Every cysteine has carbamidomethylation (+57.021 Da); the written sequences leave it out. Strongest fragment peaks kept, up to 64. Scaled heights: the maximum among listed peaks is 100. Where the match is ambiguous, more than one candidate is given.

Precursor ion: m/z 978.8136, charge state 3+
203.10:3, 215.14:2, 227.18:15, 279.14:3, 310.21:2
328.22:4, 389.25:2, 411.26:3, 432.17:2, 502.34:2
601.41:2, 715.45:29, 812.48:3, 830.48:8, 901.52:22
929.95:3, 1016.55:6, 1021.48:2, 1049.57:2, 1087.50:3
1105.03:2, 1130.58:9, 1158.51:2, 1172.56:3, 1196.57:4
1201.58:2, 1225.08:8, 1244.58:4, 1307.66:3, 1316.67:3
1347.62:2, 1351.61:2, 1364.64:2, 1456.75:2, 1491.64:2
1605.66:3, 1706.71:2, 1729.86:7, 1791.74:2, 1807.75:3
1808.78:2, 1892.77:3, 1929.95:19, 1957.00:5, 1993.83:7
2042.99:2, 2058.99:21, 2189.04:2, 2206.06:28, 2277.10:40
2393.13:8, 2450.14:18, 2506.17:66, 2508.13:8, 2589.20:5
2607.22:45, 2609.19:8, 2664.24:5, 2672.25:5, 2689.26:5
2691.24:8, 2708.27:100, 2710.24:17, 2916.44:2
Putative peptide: LITTGGDAFEAEREQWNDAN(+0.98)NVLTIR
Conf.: 50%
Also possible: LITTGGDAFEAEREQWNDAN(+0.98)NVLTLR - 50%
Mass alone cannot separate the I and L versions.
Neutral mass: 2933.419 Da
What each peak is for the leading candidate: 203.10 -> int TT | 215.14 -> int IT | 227.18 -> b2 | 310.21 -> b3-H2O | 328.22 -> b3 | 389.25 -> y3 | 411.26 -> b4-H2O | 502.34 -> y4 | 601.41 -> y5 | 715.45 -> y6 | 830.48 -> y7 | 901.52 -> y8 | 929.95 -> y15(2+) | 1016.55 -> y9 | 1021.48 -> y17-NH3(2+) | 1130.58 -> y10 | 1158.51 -> b21-H2O(2+) | 1196.57 -> y20(2+) | 1225.08 -> y21(2+) | 1244.58 -> y22-H2O(2+) | 1316.67 -> y11 | 1729.86 -> y14 | 1929.95 -> y16 | 2058.99 -> y17 | 2189.04 -> y18-NH3 | 2206.06 -> y18 | 2277.10 -> y19 | 2506.17 -> y22 | 2589.20 -> y23-H2O | 2607.22 -> y23 | 2691.24 -> y24-NH3 | 2708.27 -> y24

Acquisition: Material from Enterobacter cloacae was analysed. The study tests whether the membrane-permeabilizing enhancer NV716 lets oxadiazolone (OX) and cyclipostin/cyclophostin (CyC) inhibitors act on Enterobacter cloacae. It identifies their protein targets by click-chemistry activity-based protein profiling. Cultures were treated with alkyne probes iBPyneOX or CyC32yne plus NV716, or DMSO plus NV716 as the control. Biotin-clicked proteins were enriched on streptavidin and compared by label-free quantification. Protein cleavage by trypsin. Instrument: Q Exactive Plus. Fragments with a clear isotope pattern were recalculated as singly charged ions.